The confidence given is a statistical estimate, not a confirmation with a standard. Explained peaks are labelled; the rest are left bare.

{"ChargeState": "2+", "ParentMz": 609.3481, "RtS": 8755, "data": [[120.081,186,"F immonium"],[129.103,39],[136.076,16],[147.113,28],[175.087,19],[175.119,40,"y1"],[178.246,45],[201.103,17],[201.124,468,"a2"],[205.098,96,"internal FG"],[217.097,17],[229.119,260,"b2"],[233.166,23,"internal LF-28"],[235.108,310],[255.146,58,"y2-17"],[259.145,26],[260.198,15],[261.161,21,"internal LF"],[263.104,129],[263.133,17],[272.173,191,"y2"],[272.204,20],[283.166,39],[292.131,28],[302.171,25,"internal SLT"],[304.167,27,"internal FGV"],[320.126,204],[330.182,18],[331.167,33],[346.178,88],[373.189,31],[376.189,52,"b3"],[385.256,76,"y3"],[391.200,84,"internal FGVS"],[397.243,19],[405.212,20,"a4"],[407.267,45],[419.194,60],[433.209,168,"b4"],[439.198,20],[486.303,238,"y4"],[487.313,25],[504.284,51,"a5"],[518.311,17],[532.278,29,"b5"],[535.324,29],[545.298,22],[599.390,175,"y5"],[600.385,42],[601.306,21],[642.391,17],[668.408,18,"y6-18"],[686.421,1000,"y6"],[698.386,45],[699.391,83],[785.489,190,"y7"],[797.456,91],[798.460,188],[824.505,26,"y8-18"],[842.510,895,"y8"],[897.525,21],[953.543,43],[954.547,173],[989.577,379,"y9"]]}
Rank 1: DLFGVSLTIPR
Posterior probability: 99%
Modifications: none
Chemical formula: C56H92N14O16
Theoretical neutral mass: 1216.6816 Da
Precursor mass error: +0.1 ppm
Bond coverage: 9 of 10
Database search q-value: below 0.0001
Measured neutral mass: 1216.682 Da
Likely co-fragmented peptide: DFGVVYQFLK, 2+, precursor 608.32. Ions: y1 at 147.113; y2 at 260.198; b2 at 263.104; b3 at 320.126; y3 at 407.267; b4 at 419.194; y4 at 535.324; y5 at 698.386; y6 at 797.456; y8 at 953.543

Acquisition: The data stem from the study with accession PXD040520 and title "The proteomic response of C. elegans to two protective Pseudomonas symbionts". Derived from Caenorhabditis elegans. The peptides come from proteins digested with trypsin. The peptide ions were fragmented by HCD; the mass spectrometer was Orbitrap Fusion Lumos.